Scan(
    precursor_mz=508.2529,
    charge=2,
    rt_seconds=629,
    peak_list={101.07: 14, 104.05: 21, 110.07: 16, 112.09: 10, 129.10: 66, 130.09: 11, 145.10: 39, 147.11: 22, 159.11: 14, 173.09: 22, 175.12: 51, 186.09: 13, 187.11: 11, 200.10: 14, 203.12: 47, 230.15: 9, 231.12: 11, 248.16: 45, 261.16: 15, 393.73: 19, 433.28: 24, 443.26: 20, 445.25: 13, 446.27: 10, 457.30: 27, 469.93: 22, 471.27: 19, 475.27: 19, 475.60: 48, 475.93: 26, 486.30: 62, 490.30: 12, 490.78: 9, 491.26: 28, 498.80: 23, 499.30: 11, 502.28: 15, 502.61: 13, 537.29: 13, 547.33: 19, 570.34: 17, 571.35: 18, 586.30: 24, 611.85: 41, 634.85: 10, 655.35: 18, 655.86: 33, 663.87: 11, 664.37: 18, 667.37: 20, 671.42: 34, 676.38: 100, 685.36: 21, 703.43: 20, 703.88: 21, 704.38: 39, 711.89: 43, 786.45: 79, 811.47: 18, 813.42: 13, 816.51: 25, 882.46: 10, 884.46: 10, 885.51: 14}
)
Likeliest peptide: MAQVDQAPR
Match confidence: 90%
PTMs: none | Elemental formula: C41H70N14O14S | Theoretical neutral mass: 1014.4917 Da | Error: -0.4 ppm | Matched intensity: 12% | Bonds covered: 6 of 8 | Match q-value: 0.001 | Species: Akkermansia muciniphila | Specificity: one end was not made by the enzyme | Residues the ladder does not order: Q6-P8
Fragment annotation: 101.07 -> immonium Q, 104.05 -> immonium M, 112.09 -> immonium R-17, 175.12 -> y1, 471.27 -> y4, 586.30 -> y5, 685.36 -> y6, 813.42 -> y7, 884.46 -> y8

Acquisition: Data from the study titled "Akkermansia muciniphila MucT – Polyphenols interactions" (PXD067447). The biological source of the sample is Akkermansia muciniphila ATCC BAA-835. Sample details: strain: MucT (ATCC BAA-835); material: cells; medium: basal medium; treatment: vehicle control; time: 12 h. Enzyme used for proteolysis: trypsin. Instrument: Orbitrap Exploris 480; fragmentation: HCD.